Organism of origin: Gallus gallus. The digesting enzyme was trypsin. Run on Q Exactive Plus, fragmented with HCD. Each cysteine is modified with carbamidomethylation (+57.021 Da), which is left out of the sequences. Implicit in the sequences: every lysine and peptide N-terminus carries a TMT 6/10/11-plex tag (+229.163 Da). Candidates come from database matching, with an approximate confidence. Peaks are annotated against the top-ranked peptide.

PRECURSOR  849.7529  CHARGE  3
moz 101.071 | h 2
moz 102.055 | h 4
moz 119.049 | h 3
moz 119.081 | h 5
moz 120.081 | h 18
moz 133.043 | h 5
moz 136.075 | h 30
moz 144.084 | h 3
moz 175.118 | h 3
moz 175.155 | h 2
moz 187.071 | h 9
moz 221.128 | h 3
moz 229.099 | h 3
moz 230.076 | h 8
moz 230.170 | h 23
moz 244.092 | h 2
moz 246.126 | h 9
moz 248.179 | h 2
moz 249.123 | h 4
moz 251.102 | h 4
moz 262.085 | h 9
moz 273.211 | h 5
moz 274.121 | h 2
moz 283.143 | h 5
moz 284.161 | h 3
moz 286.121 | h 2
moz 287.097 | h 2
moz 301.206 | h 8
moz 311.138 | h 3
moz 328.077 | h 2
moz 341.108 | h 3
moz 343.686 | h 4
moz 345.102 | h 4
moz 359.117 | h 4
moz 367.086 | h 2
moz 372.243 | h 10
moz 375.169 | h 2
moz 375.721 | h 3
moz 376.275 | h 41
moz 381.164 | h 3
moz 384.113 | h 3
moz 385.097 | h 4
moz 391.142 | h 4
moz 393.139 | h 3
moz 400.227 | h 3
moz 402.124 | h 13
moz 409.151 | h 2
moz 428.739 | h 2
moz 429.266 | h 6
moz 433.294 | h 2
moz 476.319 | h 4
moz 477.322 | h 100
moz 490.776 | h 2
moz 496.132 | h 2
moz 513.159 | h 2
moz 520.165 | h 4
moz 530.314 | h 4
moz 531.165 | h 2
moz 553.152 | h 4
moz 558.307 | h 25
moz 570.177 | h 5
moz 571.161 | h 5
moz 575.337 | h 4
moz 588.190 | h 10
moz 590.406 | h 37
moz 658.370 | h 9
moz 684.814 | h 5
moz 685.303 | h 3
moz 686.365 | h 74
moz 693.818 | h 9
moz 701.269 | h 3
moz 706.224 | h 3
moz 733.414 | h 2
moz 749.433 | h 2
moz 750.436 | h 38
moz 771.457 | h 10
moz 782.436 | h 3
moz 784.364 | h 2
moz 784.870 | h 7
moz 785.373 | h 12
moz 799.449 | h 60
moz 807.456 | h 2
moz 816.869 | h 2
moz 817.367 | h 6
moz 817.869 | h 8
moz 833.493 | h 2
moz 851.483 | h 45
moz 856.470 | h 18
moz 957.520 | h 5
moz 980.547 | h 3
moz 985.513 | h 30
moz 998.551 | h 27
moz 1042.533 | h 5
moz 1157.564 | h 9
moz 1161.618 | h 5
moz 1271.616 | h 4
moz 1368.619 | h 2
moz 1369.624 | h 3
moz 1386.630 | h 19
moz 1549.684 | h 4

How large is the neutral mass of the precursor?
In daltons, 2546.237, from (m/z − 1.00728) × 3.

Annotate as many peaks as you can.
101.071 [immonium Q], 102.055 [immonium E], 120.081 [immonium F], 133.043 [immonium C(cam)], 136.075 [immonium Y], 187.071 [int GE], 221.128 [int FT-28], 230.076 [int DN], 230.170 [intact tag], 244.092 [int GEG], 246.126 [int CI-28], 249.123 [int FT], 262.085 [int TC], 273.211 [a1], 274.121 [int CI], 283.143 [int YF-28], 287.097 [int GDN], 301.206 [b1], 311.138 [int YF], 345.102 [int DND], 359.117 [int GEGD], 372.243 [b2], 375.169 [int TCI], 375.721 [y4^2], 376.275 [y1], 391.142 [int FTC-18], 393.139 [int NDY], 402.124 [int GDND], 409.151 [int FTC], 429.266 [b3], 477.322 [y2], 490.776 [y6-18^2], 530.314 [a4], 558.307 [b4], 590.406 [y3], 658.370 [a5], 686.365 [b5], 733.414 [y4-17], 750.436 [y4], 771.457 [a6], 799.449 [b6], 851.483 [y5], 856.470 [b7], 957.520 [a8], 980.547 [y6-18], 985.513 [b8], 998.551 [y6], 1042.533 [b9], 1157.564 [b10], 1161.618 [y7], 1368.619 [b12-18], 1369.624 [b12-18 13C], 1386.630 [b12], 1549.684 [b13]

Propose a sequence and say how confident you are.
AAGEQIGEGDNDYFTCITK
Probability correct: 99%
Also possible: none in contention